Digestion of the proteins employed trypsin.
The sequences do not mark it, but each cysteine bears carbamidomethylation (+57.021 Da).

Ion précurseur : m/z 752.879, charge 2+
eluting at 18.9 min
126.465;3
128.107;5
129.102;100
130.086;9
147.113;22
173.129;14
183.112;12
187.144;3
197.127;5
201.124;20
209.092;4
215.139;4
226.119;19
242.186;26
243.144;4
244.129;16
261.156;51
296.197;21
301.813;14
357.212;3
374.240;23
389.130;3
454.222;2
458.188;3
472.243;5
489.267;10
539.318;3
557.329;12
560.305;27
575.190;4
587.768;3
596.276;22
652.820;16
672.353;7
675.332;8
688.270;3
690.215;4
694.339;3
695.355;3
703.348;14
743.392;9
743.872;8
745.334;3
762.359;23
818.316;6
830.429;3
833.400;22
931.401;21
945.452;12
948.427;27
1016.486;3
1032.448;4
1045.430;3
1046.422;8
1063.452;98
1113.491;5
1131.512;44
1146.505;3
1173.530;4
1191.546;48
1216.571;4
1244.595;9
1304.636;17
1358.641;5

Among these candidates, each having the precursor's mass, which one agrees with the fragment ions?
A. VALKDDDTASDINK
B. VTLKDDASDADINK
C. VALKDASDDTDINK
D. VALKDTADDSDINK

B, sequence VTLKDDASDADINK.

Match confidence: 0.99
Peak assignments:
ion	m/z
y1-H2O	129.102
y1-NH3	130.086
y1	147.113
a2	173.129
b2-H2O	183.112
internal TL-CO	187.144
internal TL-H2O	197.127
b2	201.124
internal TL	215.139
internal LK	242.186
y2-H2O	243.144
y2-NH3	244.129
y2	261.156
b3-H2O	296.197
y3-NH3	357.212
y3	374.240
internal DDAS	389.130
y4-NH3	472.243
y4	489.267
b5-H2O	539.318
b5	557.329
y5	560.305
y11-NH3²⁺	587.768
y11²⁺	596.276
y12²⁺	652.820
b6	672.353
y6	675.332
y13-H2O²⁺	694.339
y13²⁺	703.348
b7	743.392
p-H2O²⁺	743.872
y7-NH3	745.334
y7	762.359
b8	830.429
y8	833.400
y9-NH3	931.401
b9	945.452
y9	948.427
b10	1016.486
y10-NH3	1046.422
y10	1063.452
b11	1131.512
y11-H2O	1173.530
y11	1191.546
b12	1244.595
y12	1304.636
b13	1358.641